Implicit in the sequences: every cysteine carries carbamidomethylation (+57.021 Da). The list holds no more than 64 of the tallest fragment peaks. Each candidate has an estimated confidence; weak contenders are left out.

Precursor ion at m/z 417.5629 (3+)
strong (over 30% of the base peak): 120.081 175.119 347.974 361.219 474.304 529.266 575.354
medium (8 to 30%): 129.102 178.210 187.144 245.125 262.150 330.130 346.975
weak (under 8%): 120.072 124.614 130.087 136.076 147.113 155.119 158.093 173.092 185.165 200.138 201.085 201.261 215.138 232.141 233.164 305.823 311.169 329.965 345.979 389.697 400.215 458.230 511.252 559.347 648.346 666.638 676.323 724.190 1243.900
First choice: KAEEAFTLVSR (very high)
Modifications: none; Chemical formula: C55H91N15O18; Calculated monoisotopic mass: 1249.6667 Da; Intensity explained: 72%; Bond coverage: 8 of 10; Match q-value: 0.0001; Neutral mass: 1249.667 Da
Ion assignments:
- y1 +R, 175.119
- y2 +S, 262.150
- y3 +V, 361.219
- y4 +L, 474.304
- y5 +T, 575.354
- b2 +KA, 200.138
- b4 +EE, 458.230
- b5 +A, 529.266
- b6 +F, 676.323
- y1-NH3, 158.093
- y2-NH3, 245.125
- b3-H2O, 311.169
- b5-H2O, 511.252
- internal AE-CO, 173.092
- internal TL-CO, 187.144
- internal AE, 201.085
- internal TL, 215.138
- internal AEE, 330.130
- imm(F), 120.081

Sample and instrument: The study covers Spodoptera frugiperda and Trichoplusia ni. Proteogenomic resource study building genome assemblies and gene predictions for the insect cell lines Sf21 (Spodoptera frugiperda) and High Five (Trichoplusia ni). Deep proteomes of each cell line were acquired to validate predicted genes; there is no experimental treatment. The sample: strain: High Five; material: cells; extract: tryptic peptides, high pH reversed-phase prefractionated; method: MaxQuant Andromeda peak list, HCD FTMS. The sample was digested using trypsin. Multiply charged fragments may be listed at their singly charged m/z, since the data were charge-deconvoluted.